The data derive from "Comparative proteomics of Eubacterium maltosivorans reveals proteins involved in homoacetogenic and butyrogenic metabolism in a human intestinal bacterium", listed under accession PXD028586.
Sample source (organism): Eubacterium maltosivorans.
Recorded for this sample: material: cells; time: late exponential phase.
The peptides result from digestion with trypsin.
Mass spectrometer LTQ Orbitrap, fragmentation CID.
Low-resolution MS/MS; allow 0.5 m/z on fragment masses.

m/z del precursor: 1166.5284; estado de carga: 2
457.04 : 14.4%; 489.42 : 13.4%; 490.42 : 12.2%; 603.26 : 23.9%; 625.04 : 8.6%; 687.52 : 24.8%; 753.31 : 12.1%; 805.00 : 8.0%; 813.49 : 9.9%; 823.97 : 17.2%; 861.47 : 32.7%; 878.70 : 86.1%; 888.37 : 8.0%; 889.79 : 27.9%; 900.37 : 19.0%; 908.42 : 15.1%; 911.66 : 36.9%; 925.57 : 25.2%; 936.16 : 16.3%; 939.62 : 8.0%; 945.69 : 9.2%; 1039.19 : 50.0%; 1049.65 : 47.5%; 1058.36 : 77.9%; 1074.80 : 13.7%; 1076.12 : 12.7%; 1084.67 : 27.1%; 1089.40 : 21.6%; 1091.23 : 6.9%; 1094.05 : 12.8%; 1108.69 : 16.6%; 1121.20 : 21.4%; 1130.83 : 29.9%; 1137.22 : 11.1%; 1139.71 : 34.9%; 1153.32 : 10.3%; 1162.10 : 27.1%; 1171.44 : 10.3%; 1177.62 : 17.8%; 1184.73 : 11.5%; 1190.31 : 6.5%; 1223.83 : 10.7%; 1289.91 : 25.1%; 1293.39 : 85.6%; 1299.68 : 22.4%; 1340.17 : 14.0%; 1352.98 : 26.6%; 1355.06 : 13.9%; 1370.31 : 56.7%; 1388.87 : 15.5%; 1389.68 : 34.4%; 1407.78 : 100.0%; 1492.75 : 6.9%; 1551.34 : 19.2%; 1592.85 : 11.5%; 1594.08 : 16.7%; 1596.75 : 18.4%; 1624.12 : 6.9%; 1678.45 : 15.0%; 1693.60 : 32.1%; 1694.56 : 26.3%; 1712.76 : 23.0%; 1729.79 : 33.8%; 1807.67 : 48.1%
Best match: SEGYSDTNANANYNEVLTNQK
Match confidence: strong, 90%
Elemental formula: C96H146N28O40
Calculated mass: 2331.0251 Da
Precursor error: +7.3 ppm
Share of listed intensity explained: 34%
Cleavages seen: 7 of 20
Order taken from the database: S1-E2, G3-D6, N8-A9, A11-N12, Y13-V16, L17-K21
Identified fragments: 603.26 -> y5, 908.42 -> b9-17, 1039.19 -> b10, 1049.65 -> y19-18(2+), 1058.36 -> y19(2+), 1091.23 -> y9-17, 1108.69 -> y9, 1293.39 -> y11, 1407.78 -> y12, 1592.85 -> y14, 1693.60 -> y15, 1694.56 -> y15+i, 1729.79 -> b16